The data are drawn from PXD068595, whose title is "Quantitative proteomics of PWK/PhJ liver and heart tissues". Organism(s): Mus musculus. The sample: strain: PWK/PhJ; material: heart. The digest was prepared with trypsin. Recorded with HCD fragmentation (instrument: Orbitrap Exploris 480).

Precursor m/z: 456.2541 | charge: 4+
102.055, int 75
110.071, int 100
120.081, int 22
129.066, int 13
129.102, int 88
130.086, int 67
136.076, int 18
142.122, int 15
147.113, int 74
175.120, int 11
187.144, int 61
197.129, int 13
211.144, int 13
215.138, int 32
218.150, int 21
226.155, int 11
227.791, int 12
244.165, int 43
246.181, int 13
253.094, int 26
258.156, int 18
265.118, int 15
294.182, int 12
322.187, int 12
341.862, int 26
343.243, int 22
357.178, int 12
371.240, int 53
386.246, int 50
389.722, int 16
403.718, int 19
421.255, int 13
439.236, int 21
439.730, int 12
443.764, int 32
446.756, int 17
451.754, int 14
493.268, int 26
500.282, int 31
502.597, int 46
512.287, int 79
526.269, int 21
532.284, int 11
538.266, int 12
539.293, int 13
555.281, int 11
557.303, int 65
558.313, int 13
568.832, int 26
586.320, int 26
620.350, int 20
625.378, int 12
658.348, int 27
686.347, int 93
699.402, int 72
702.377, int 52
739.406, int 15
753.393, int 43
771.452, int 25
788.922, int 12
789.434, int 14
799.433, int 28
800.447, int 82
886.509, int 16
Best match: RTLEGELHDLRGQVAK, 99%
Mods: none; Formula: C77H132N26O25; Mass error: +0.9 ppm; Matched intensity: 63%; Bonds covered: 11 of 15; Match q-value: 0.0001; Source protein: Prelamin-A/C (Lmna, P48678); Residues: 156-171; Neutral mass: 1820.987 Da; Residues whose order the peaks leave open: R1-T2, L10-Q13
Assignments:
| m/z | ion |
|---|---|
| 102.055 | imm(E) |
| 110.071 | imm(H) |
| 129.102 | y1-H2O |
| 130.086 | y1-NH3 |
| 147.113 | y1 |
| 187.144 | internal-TL-CO |
| 197.129 | internal-TL-H2O |
| 215.138 | internal-TL |
| 218.150 | y2 |
| 253.094 | internal-HD |
| 258.156 | b2 |
| 341.862 | y9 3+ |
| 343.243 | a3 |
| 371.240 | b3 |
| 386.246 | y7 2+ |
| 443.764 | y8 2+ |
| 451.754 | parent-H2O 4+ |
| 500.282 | b4 |
| 502.597 | b13 3+ |
| 512.287 | y9 2+ |
| 526.269 | b9 2+ |
| 539.293 | b5-H2O |
| 557.303 | b5 |
| 568.832 | y10 2+ |
| 658.348 | a6 |
| 686.347 | b6 |
| 753.393 | b13 2+ |
| 799.433 | b7 |
| 886.509 | y8 |